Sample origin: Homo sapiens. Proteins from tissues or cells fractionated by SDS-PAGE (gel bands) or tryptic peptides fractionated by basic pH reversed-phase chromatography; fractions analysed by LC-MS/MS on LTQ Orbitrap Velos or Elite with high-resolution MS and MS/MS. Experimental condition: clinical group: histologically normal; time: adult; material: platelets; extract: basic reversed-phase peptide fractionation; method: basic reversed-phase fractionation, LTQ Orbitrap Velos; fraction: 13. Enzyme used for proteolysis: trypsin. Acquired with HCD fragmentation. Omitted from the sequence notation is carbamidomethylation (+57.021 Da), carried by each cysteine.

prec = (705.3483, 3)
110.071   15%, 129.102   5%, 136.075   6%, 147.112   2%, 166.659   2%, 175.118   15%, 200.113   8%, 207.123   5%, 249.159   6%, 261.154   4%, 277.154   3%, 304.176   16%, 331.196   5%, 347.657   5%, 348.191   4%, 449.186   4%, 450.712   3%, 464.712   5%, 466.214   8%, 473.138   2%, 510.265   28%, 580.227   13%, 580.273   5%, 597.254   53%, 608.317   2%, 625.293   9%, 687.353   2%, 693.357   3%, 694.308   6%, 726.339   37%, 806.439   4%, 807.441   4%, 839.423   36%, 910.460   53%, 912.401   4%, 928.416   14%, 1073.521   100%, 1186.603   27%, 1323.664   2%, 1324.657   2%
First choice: [Carbamyl]-RHEMPPHIYAITDTAYR (0.99)
Modifications: carbamylation on the N-terminus | Chemical formula: C93H140N28O27S | Theoretical neutral mass: 2113.0163 Da | Precursor mass error: +3.2 ppm | Backbone bonds with an ion: 13 of 16 | From protein: Myosin-9 (MYH9, P35579) | Taxon: Homo sapiens | Precursor neutral mass: 2113.023 Da
Ion assignments:
  1073.521 y9
  910.460 y8
  597.254 b4
  726.339 y6
  839.423 y7
  510.265 y4
  1186.603 y10
  110.071 imm(H)
  175.118 y1
  928.416 b7
  580.227 b4-NH3
  625.293 y5
  200.113 b1
  466.214 b3
  136.075 imm(Y)
  694.308 b5
  249.159 internal-IY-CO
  347.657 b5++
  464.712 b7++
  449.186 b3-NH3
  348.191 internal-IYA
  277.154 internal-IY
  1324.657 y11 isotope
  608.317 internal-PPHIY
  1323.664 y11